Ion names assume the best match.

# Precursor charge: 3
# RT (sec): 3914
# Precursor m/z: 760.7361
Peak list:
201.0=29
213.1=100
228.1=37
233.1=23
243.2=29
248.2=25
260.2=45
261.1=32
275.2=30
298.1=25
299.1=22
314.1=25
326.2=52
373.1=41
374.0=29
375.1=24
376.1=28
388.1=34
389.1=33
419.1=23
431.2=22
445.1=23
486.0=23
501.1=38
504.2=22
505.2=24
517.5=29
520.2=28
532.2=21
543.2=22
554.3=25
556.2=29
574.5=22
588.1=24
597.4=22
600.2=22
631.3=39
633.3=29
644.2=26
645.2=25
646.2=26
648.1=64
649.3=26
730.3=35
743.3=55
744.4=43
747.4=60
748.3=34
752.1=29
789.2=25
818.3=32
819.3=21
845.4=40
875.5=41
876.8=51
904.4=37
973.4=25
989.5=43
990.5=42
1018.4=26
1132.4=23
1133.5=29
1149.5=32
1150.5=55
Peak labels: 260.2 = y2; 373.1 = y3; 520.2 = y4; 747.4 = y6; 875.5 = y8; 989.5 = y9; 1149.5 = y10; 213.1 = b2; 326.2 = b3; 588.1 = b5; 1018.4 = b9; 646.2 = b11^2+; 298.1 = a3; 818.3 = y14^2+ or y7; 904.4 = b8 or y16^2+; 748.3 = y6 isotope
Leading candidate: VLLFDGVC(+57.02)NLC(+57.02)NGAVQFIIK - confident
Elemental formula: C103H166N26O28S2; Error: +2.6 ppm; Backbone bonds with an ion: 11 of 19; Organism: Bacillus subtilis; Order not shown by the fragments: V1-L2, F4-D5, G6-N9, G13-A14, V15-Q16, I19-K20

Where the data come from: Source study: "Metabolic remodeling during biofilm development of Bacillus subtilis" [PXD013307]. This sample is of Bacillus subtilis subsp. subtilis NCIB 3610 = ATCC 6051 = DSM 10 origin. Recorded for this sample: strain: NCIB 3610; material: pellicle biofilm cells; time: 32 h. The digesting enzyme was trypsin. The fragments were produced by HCD. Fragment tolerance: 0.5 m/z.